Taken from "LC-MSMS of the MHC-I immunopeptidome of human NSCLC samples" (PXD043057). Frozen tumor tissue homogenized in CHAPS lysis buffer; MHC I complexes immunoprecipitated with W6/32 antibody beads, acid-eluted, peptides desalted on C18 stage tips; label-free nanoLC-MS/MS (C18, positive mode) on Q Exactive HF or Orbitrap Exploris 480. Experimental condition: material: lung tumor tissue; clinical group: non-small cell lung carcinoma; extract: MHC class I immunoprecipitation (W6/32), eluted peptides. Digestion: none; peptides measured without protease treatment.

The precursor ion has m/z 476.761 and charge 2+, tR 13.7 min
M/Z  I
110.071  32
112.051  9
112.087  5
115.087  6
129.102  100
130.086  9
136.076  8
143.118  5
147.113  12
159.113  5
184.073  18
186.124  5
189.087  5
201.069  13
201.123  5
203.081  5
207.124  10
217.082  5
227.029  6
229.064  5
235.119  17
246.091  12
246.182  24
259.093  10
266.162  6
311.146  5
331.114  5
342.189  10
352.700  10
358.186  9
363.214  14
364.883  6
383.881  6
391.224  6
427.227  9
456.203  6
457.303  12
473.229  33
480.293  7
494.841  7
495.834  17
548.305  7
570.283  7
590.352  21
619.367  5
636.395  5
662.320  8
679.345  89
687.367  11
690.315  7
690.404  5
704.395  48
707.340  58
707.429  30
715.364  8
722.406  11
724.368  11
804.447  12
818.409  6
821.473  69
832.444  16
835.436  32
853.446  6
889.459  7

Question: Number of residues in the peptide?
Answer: Peptide length = 8 residues.

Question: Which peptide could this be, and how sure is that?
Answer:
* MNARPHKV - 99%

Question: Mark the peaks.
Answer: [(110.071, "imm. H"), (112.087, "imm. R-NH3"), (229.064, "b2-NH3"), (246.091, "b2"), (246.182, "y2"), (342.189, "internal NAR"), (363.214, "internal PHK"), (456.203, "b4-NH3"), (473.229, "b4"), (480.293, "y4"), (570.283, "b5"), (619.367, "y5-NH3"), (636.395, "y5"), (679.345, "a6"), (690.315, "b6-NH3"), (690.404, "y6-NH3"), (707.340, "b6"), (707.429, "y6"), (804.447, "y7-NH3"), (818.409, "b7-NH3"), (821.473, "y7"), (835.436, "b7")]

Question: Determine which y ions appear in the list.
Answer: y2, y4, y5, y6 and y7.

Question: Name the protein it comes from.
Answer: Heterogeneous nuclear ribonucleoprotein A1 (HNRNPA1, P09651), residues 72 to 79 (other genes whose proteins hold it: 1).

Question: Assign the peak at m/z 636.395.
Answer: m/z 636.395: y5, the last 5 residues (RPHKV), charge 1+.

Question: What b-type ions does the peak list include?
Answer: b2, b4, b5, b6 and b7.